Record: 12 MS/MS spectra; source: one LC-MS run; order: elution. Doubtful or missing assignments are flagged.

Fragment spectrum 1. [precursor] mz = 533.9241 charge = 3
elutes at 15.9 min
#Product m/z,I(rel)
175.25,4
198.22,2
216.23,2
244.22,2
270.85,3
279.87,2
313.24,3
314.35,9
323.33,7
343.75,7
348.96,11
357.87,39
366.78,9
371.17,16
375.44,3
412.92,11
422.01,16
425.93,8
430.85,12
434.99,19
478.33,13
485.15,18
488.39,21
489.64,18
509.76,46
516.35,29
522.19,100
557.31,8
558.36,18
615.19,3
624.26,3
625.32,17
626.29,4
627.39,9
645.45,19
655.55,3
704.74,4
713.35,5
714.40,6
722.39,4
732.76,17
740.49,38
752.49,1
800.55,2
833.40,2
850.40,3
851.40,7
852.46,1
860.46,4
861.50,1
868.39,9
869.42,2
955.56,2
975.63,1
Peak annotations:
ion	m/z
y1	175.25
y5++	313.24
b5++	366.78
b6-H2O++	422.01
b6++	430.85
y7++	434.99
y8++	478.33
b7++	488.39
y9++	522.19
b3	558.36
y5	625.32
y5 13C	626.29
b4-H2O	627.39
b4	645.45
b11++	713.35
b5-H2O	714.40
y6-H2O	722.39
y6	740.49
y7-H2O	850.40
y7-NH3	851.40
y7-NH3 13C	852.46
b6	860.46
b6 13C	861.50
y7	868.39
y7 13C	869.42
y8	955.56
b7	975.63
Likeliest peptide: [+229.1629]-LSQSSQDSS[+79.9663]PVR
Estimated probability: 90%
Other possibilities: [+229.1629]-LSQSSQDS[+79.9663]SPVR, 10%
Species: Homo sapiens | Residues whose order the peaks leave open: L1-Q3, S8-V11

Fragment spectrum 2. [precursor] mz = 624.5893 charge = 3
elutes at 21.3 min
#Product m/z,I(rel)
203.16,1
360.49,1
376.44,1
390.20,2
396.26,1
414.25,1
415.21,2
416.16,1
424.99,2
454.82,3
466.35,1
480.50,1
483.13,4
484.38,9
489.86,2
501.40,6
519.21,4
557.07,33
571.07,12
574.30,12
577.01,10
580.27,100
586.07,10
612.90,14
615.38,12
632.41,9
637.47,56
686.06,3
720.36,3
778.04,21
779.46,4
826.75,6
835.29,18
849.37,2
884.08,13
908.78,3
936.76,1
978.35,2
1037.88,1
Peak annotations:
ion	m/z
b6++	454.82
y8++	483.13
y4-H2O	484.38
y5-H3PO4	501.40
b7++	519.21
b4-NH3	615.38
b4	632.41
b9++	637.47
b10++	686.06
b11-H3PO4++	720.36
b12-H3PO4++	778.04
b5	779.46
b12++	826.75
y7	835.29
b13++	884.08
Likeliest peptide: [+229.1629]-ESEGFEEHVPS[+79.9663]DNS
Estimated probability: 95%
Species: Homo sapiens | Residues whose order the peaks leave open: E1-G4, H8-V9, S11-D12

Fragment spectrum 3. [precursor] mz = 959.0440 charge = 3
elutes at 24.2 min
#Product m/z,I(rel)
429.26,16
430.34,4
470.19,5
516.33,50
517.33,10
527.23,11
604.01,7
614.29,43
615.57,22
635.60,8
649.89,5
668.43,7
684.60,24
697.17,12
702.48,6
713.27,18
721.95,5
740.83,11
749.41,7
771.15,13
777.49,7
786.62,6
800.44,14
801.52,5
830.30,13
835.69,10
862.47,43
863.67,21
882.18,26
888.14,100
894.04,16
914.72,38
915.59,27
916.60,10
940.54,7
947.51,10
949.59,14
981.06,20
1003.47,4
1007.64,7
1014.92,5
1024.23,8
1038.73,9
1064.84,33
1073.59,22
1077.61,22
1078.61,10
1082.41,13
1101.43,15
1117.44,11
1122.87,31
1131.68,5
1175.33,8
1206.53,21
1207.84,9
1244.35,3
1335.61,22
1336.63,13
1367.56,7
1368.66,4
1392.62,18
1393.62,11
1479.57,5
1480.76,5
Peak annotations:
ion	m/z
y4-H3PO4	429.26
y4-H3PO4 13C	430.34
y3	470.19
y5-H3PO4	516.33
y5-H3PO4 13C	517.33
y4	527.23
y5	614.29
y11++ or y6-H3PO4	615.57
y12-H3PO4++	649.89
y7-H3PO4	702.48
y6	713.27
y14-H3PO4++	721.95
b5	749.41
y14++	771.15
y15-H3PO4++	786.62
y7	800.44
y7 13C	801.52
y15++	835.69
b6	862.47
b6 13C	863.67
b14++	888.14
b7	949.59
b16++	981.06
y10-H3PO4	1003.47
y18++	1007.64
y19-H3PO4++	1014.92
b17++	1038.73
b8	1077.61
b8 13C	1078.61
b18++ or b19-H3PO4++	1082.41
y10	1101.43
b19-H2O++	1122.87
b20++	1175.33
b9	1206.53
y22++	1244.35
b10	1335.61
b10 13C	1336.63
b11	1392.62
b11 13C	1393.62
b12	1479.57
b12 13C	1480.76
Likeliest peptide: [+229.1629]-GTMDDISQEEGSS[+79.9663]QGEDSVSGS[+79.9663]QR
Estimated probability: 75%
Other possibilities: [+229.1629]-GTMDDISQEEGS[+79.9663]SQGEDSVSGS[+79.9663]QR, 20%
Species: Homo sapiens

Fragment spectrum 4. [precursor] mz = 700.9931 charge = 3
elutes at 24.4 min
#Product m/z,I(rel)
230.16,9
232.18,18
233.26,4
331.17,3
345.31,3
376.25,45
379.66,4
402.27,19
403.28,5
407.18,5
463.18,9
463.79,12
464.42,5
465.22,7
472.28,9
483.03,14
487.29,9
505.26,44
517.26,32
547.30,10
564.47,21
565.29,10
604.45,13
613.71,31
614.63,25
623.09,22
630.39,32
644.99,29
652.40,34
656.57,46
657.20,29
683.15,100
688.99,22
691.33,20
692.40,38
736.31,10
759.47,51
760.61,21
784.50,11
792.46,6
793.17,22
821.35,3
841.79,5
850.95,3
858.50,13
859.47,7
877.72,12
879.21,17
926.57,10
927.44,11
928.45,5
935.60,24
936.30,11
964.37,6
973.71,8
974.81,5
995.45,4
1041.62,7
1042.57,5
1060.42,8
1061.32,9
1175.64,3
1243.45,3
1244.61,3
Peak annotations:
ion	m/z
y2	232.18
b1	331.17
y3	345.31
y4	402.27
y4 13C	403.28
y9++ or b3-H2O	487.29
b3	505.26
y5	517.26
b11-H3PO4++ or y12++	623.09
y6	630.39
b12++	736.31
y7	759.47
y7 13C	760.61
b13++	793.17
y8	858.50
y8 13C	859.47
b15++	879.21
b16-H2O++	926.57
b7	927.44
b7 13C	928.45
b16++	935.60
b8	1041.62
y10	1060.42
b10	1243.45
b11-H3PO4	1244.61
Likeliest peptide: [+229.1629]-TSSSS[+79.9663]PANSDVEIDGIGR
Estimated probability: 65%
Other possibilities: [+229.1629]-TSSS[+79.9663]SPANSDVEIDGIGR, 15%; [+229.1629]-TSS[+79.9663]SSPANSDVEIDGIGR, 5%; [+229.1629]-TS[+79.9663]SSSPANSDVEIDGIGR, 5%
Species: Homo sapiens

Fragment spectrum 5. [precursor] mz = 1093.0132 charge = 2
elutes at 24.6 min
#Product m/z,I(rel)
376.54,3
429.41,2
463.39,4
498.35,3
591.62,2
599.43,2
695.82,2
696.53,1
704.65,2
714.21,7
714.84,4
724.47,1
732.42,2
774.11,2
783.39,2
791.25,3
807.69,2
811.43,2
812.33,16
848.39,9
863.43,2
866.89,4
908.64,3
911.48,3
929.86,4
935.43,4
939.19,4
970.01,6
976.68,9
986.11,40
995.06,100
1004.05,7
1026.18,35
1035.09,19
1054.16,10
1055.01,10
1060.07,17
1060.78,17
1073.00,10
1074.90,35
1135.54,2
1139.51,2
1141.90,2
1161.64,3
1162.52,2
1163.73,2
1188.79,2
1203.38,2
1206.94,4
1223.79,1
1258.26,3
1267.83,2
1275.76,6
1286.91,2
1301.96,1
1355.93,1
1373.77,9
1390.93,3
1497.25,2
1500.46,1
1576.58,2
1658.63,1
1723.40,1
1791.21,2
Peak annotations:
ion	m/z
y1	376.54
b2	429.41
y2	463.39
b3-H3PO4	498.35
b4-H3PO4	599.43
y12-H3PO4++	695.82
y4	704.65
b5-H3PO4	714.21
b5	812.33
y6	848.39
y7	935.43
y10-H2O	1188.79
y10	1206.94
y11-H3PO4	1275.76
y11	1373.77
y12-H3PO4	1390.93
Likeliest peptide: [+229.1629]-AQS[+79.9663]TDS[+79.9663]LGTSGSLQSK[+229.1629]
Estimated probability: 45%
Other possibilities: [+229.1629]-AQS[+79.9663]TDSLGT[+79.9663]SGSLQSK[+229.1629], 25%; [+229.1629]-AQS[+79.9663]TDSLGTS[+79.9663]GSLQSK[+229.1629], 20%
Species: Homo sapiens

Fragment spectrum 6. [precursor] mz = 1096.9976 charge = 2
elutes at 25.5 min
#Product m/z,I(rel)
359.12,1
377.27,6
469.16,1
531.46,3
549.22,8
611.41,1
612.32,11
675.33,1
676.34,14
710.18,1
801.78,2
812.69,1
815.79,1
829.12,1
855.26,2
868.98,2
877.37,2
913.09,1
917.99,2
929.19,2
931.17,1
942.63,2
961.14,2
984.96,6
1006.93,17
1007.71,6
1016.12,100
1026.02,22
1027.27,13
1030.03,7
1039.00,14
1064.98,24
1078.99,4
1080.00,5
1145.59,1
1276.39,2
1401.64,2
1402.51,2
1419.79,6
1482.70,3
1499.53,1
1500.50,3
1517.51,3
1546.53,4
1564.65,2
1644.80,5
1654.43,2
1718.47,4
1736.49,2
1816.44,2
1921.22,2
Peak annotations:
ion	m/z
y3	377.27
y5	549.22
b4	676.34
y13-H3PO4	1419.79
y13-NH3	1500.50
y13	1517.51
b12-H3PO4	1546.53
b12	1644.80
Likeliest peptide: [+229.1629]-AM[+15.9949]LDQLMGTS[+79.9663]RDGDTTR
Estimated probability: 60%
Other possibilities: [+229.1629]-AM[+15.9949]LDQLMGT[+79.9663]SRDGDTTR, 15%; [+229.1629]-AM[+15.9949]LDQLMGTSRDGDTT[+79.9663]R, 10%; [+229.1629]-AM[+15.9949]LDQLMGTSRDGDT[+79.9663]TR, 5%
Species: Homo sapiens

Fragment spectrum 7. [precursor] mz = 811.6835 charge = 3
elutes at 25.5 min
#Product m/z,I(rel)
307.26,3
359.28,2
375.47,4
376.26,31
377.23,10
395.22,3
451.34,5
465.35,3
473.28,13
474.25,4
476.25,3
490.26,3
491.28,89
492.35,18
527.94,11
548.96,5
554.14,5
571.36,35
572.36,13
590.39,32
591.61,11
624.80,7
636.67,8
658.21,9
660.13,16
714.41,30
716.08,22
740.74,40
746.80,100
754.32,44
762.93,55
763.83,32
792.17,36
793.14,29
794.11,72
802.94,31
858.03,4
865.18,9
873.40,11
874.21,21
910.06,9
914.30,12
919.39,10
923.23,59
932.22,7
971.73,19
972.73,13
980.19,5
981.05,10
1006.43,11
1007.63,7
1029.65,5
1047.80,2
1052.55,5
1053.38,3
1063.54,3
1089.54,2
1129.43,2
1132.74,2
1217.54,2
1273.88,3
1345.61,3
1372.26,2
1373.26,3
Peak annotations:
ion	m/z
b1	359.28
y1	376.26
y1 13C	377.23
y2-H2O	473.28
y2	491.28
y2 13C	492.35
b3	571.36
b3 13C	572.36
y3	590.39
y9-H3PO4++	636.67
b4	658.21
y10++	714.41
b14++	858.03
b15-H3PO4++	873.40
b7	919.39
b16++	971.73
b8	1006.43
b9	1063.54
b10-H3PO4	1132.74
b11	1345.61
Likeliest peptide: [+229.1629]-ELVSSSSSGS[+79.9663]DSDS[+79.9663]EVDK[+229.1629]
Estimated probability: 35%
Other possibilities: [+229.1629]-ELVSSSSSGS[+79.9663]DS[+79.9663]DSEVDK[+229.1629], 35%; [+229.1629]-ELVSSSSSGSDS[+79.9663]DS[+79.9663]EVDK[+229.1629], 20%
Species: Homo sapiens

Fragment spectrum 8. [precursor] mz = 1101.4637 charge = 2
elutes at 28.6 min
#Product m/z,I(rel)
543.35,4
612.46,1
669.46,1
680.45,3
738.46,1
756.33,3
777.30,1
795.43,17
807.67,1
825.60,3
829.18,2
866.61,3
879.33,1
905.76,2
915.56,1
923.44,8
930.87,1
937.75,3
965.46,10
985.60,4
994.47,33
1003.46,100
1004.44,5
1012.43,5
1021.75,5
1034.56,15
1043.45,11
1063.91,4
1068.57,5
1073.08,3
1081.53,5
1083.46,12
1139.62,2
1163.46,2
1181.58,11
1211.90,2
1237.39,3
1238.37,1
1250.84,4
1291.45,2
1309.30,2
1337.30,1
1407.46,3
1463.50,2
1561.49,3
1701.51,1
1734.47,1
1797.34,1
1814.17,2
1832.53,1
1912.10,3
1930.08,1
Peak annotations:
ion	m/z
y5	543.35
y6-H3PO4	612.46
y7-H3PO4	669.46
b4	680.45
y8-H3PO4	756.33
b5	795.43
b6	866.61
y9-H3PO4	923.44
b7	965.46
y9-H2O	1003.46
y11-H3PO4	1139.62
b9	1181.58
y11	1237.39
b10-H3PO4	1250.84
y13	1407.46
b13-H3PO4	1561.49
Likeliest peptide: [+229.1629]-SFSEDAVTDS[+79.9663]SGS[+79.9663]GTLPR
Estimated probability: 70%
Other possibilities: [+229.1629]-SFSEDAVTDSS[+79.9663]GS[+79.9663]GTLPR, 20%; [+229.1629]-SFSEDAVTDS[+79.9663]S[+79.9663]GSGTLPR, 5%
Species: Homo sapiens

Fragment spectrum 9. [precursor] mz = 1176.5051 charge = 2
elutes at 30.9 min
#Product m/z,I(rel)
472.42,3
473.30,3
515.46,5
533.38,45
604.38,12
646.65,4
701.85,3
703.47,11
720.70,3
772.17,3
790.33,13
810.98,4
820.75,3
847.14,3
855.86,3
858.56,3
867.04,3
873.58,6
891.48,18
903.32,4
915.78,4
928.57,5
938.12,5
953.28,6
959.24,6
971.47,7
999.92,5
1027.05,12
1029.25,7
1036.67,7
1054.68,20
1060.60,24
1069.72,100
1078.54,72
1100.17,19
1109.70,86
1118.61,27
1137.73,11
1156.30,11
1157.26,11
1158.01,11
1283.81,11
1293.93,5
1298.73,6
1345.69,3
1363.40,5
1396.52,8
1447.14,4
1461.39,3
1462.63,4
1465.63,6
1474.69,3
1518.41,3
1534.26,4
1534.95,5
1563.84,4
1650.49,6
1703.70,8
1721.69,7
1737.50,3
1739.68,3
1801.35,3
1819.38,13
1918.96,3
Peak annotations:
ion	m/z
b3-H3PO4	473.30
y5-H2O	515.46
y5	533.38
b4-H3PO4	604.38
y6	646.65
y7	703.47
y8	790.33
b6-H3PO4	858.56
y9-H2O	873.58
y9	891.48
a6	928.57
b7-H3PO4	971.47
y10-H2O	1036.67
y10	1054.68
b7	1069.72
y13	1283.81
b10	1298.73
y15-H3PO4	1465.63
y15	1563.84
b15-H3PO4	1721.69
Likeliest peptide: [+229.1629]-SS[+79.9663]SMSS[+79.9663]LTGAYTSGIPSSSR
Estimated probability: 30%
Other possibilities: [+229.1629]-SSS[+79.9663]MSS[+79.9663]LTGAYTSGIPSSSR, 30%; [+229.1629]-S[+79.9663]SSMSS[+79.9663]LTGAYTSGIPSSSR, 25%
Species: Homo sapiens

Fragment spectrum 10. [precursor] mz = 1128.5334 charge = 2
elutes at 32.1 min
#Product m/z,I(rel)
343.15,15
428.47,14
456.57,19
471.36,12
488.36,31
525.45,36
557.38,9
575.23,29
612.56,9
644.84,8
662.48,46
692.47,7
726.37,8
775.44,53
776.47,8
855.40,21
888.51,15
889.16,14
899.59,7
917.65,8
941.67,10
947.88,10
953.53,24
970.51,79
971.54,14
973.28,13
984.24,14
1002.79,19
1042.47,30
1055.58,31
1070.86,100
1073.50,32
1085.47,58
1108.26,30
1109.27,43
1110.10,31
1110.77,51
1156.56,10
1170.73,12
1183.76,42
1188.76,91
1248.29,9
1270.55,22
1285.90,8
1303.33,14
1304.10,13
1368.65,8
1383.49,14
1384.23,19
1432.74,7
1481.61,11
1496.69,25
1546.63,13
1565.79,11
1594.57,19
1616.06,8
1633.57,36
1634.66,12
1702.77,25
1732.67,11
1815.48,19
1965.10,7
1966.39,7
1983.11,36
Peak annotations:
ion	m/z
b1	343.15
a2	428.47
b2	456.57
y4-NH3	471.36
y4	488.36
b3-H3PO4	525.45
y5-H2O	557.38
y5	575.23
b4-H3PO4	612.56
y6	662.48
b4-H2O	692.47
b5-H3PO4	726.37
y7	775.44
y7 13C	776.47
b6-H3PO4	855.40
y8	888.51
b6	953.53
b7-H3PO4	970.51
b7-H3PO4 13C	971.54
y9	1002.79
y10	1073.50
b8-H3PO4	1085.47
b9-H3PO4	1156.56
y11-H2O	1170.73
b8	1183.76
y11	1188.76
b10-H3PO4	1270.55
b10	1368.65
y13	1432.74
b11	1481.61
b12-H3PO4	1496.69
y14	1546.63
y15	1633.57
y15 13C	1634.66
y16-H3PO4	1702.77
Likeliest peptide: [+229.1629]-LLS[+79.9663]SNEDDANILSSPTDR
Estimated probability: 75%
Other possibilities: [+229.1629]-LLSS[+79.9663]NEDDANILSSPTDR, 20%
Species: Homo sapiens

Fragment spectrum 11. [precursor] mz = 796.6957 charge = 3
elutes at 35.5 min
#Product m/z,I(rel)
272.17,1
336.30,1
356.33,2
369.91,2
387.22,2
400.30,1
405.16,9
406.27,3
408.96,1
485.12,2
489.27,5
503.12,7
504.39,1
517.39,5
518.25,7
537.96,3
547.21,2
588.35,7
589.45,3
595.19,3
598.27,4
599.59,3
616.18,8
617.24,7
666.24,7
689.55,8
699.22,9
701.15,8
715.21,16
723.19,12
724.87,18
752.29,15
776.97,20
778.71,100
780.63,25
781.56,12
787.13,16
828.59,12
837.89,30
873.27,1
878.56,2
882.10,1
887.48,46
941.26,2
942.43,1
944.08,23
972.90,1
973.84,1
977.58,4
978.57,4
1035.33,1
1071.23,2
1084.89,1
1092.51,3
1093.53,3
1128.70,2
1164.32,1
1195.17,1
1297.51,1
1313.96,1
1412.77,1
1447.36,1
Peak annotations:
ion	m/z
y4-H3PO4	405.16
y4-H3PO4 13C	406.27
y4	503.12
b3	517.39
y5-H3PO4	518.25
b4	588.35
b4 13C	589.45
b9++	595.19
y5-H2O	598.27
y5	616.18
b5	689.55
y6	715.21
b12++	780.63
b13-H2O++ or y7	828.59
b13++	837.89
y8	941.26
y8 13C	942.43
b7	977.58
b8	1092.51
Likeliest peptide: [+229.1629]-TSVATQC[+57.0215]DPEEIIVLSDS[+79.9663]D
Estimated probability: 55%
Other possibilities: [+229.1629]-TSVATQC[+57.0215]DPEEIIVLS[+79.9663]DSD, 45%
Species: Homo sapiens

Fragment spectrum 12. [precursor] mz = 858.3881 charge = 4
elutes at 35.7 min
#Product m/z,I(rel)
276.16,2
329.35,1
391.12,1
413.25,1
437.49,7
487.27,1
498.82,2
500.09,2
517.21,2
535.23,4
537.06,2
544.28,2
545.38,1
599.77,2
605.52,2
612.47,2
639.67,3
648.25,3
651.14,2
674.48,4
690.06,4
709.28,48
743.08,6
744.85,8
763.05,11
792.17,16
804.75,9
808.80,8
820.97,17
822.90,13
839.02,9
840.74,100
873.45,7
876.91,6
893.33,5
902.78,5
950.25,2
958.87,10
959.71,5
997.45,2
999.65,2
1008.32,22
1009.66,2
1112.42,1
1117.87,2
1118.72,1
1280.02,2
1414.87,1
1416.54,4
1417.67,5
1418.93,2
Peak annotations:
ion	m/z
y2	276.16
y9++	437.49
y5	535.23
y6	648.25
y14++	709.28
y9	873.45
b16-H3PO4++ or b15++	958.87
b16++	1008.32
y14	1416.54
Likeliest peptide: [+229.1629]-TC[+57.0215]NS[+79.9663]PQNSTDSVSDIVPDSPFPGALGSDTR
Estimated probability: 80%

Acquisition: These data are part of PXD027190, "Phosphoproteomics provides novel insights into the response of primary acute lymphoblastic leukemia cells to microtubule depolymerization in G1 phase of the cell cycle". Species of origin: Homo sapiens. Conditions of this sample: strain: ALL-5 primary acute lymphoblastic leukemia cells; material: cells (G1 phase, elutriated); health: acute lymphoblastic leukemia; medium: Iscove's Modified Dulbecco's Medium with supplements; extract: phosphopeptide enriched (TiO2 and Fe-NTA). Digestion was done with trypsin. Instrument used: Orbitrap Fusion Lumos. Low-resolution MS/MS; allow 0.5 m/z on fragment masses.